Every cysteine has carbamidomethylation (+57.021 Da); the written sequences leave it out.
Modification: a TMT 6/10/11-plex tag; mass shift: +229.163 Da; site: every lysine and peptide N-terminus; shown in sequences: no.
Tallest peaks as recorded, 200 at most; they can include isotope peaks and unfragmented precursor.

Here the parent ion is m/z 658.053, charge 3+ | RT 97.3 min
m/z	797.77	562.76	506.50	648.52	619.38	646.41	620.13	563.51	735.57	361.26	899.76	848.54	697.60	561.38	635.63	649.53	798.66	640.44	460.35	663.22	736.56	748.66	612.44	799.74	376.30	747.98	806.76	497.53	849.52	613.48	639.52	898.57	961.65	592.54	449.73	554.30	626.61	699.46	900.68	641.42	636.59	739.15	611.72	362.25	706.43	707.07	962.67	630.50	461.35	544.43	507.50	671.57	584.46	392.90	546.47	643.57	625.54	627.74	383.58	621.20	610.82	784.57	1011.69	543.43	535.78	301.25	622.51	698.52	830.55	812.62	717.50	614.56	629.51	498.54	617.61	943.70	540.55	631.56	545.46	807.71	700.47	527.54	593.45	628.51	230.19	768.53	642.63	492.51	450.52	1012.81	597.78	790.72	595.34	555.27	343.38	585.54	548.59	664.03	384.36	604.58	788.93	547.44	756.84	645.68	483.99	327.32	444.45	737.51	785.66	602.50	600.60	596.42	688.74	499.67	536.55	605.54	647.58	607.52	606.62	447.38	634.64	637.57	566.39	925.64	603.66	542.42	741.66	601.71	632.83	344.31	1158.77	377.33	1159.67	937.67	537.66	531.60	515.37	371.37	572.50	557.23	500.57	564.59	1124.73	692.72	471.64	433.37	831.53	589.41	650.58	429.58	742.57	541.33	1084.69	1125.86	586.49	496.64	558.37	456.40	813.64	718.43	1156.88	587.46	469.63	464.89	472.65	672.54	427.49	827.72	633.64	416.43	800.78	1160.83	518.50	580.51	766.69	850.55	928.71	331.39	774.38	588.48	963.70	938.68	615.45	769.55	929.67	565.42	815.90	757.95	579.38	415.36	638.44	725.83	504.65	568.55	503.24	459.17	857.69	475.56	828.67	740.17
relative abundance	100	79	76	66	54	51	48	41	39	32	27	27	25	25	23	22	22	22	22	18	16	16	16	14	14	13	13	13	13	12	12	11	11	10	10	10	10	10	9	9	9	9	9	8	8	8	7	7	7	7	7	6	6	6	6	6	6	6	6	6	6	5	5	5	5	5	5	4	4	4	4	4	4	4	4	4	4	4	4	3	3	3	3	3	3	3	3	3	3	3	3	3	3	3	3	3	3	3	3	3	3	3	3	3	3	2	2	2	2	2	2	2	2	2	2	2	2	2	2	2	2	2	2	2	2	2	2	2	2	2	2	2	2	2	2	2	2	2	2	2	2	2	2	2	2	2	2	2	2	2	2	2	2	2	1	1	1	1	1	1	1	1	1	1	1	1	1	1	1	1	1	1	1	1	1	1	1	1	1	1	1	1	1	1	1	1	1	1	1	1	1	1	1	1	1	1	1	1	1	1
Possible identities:
1. APVSSLNILLSSTVWR | very strong
Modified residues: only the fixed ones
Formula: C87[13C]4H151N22[15N]O25
Calculated monoisotopic mass: 1971.1356 Da
Intensity explained: 51%
Bond coverage: 12 of 15
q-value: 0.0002
Protein match: Probable phosphoketolase (Synpcc7942_2080, Q31LF9)
Protein positions: 521-536
Observed mass: 1971.137 Da
Order not fixed by the main ion series: P2-S4, S5-L6
Fragment matches: 301.25 (b1), 361.26 (y2), 362.25 (y2 M+1), 460.35 (y3), 461.35 (y3 M+1), 497.53 (b8-H2O++ or b3), 506.50 (b8++), 561.38 (y4), 562.76 (b9++), 566.39 (b4-H2O), 584.46 (b4), 585.54 (b4 M+1), 619.38 (b10++), 648.52 (y5), 649.53 (y5 M+1), 663.22 (b11++), 697.60 (b12-H2O++), 706.43 (b12++), 735.57 (y6), 736.56 (y6 M+1), 747.98 (b13-H2O++), 784.57 (b6), 785.66 (b6 M+1), 797.77 (b14-H2O++), 806.76 (b14++), 830.55 (y7-H2O), 831.53 (y7-H2O M+1), 848.54 (y7), 849.52 (y7 M+1), 898.57 (b7), 899.76 (b15++), 961.65 (y8), 962.67 (y8 M+1), 1011.69 (b8), 1012.81 (b8 M+1)

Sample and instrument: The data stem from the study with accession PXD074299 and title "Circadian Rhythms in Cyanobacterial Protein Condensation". Material from Synechococcus elongatus PCC 7942 = FACHB-805 was analysed. Cleaved with trypsin. The mass spectrometer used was Orbitrap Fusion Lumos, with CID as the fragmentation method. Fragment m/z values are accurate only to about 0.5.